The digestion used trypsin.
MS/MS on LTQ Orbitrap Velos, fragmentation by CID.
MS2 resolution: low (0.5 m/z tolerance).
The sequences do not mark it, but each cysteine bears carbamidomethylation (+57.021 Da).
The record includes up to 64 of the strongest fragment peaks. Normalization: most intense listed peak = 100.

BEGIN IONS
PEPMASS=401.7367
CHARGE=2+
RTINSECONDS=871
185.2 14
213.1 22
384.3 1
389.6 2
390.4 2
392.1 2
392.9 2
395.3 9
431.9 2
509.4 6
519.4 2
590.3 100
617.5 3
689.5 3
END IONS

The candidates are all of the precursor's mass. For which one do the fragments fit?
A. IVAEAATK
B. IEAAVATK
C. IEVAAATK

IVAEAATK, candidate A. How many b and y ions match? 5 for A, 1 for B and 2 for C.

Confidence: 99%
Peak identities:
m/z 519.4: y5
m/z 590.3: y6
m/z 689.5: y7
m/z 213.1: b2
m/z 395.3: b4-H2O
m/z 185.2: a2